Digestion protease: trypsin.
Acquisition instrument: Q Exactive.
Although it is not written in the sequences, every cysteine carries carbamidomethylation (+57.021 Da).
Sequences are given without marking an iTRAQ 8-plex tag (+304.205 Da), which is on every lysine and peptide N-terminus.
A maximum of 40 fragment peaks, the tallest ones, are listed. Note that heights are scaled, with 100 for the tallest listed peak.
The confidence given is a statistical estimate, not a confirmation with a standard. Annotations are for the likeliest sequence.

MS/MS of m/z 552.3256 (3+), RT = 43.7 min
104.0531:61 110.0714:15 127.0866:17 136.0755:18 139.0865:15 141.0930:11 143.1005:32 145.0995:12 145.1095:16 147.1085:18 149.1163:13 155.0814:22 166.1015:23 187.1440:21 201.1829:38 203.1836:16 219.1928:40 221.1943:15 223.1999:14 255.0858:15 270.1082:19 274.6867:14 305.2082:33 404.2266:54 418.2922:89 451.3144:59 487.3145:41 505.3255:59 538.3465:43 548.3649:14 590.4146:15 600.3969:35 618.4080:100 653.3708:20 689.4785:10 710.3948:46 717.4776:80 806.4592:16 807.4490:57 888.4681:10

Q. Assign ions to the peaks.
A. 104.0531 immonium M; 127.0866 internal-PG-CO; 155.0814 internal-PG; 270.1082 internal-PGD; 305.2082 cleaved tag; 404.2266 y5++; 418.2922 b1; 451.3144 y1; 487.3145 b2-H2O; 505.3255 b2; 538.3465 y2; 590.4146 a3; 600.3969 b3-H2O; 618.4080 b3; 653.3708 y3; 689.4785 a4; 710.3948 y4; 717.4776 b4; 807.4490 y5

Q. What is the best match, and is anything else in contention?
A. LSLVMPGDSK (0.99)

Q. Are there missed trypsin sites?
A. No, none.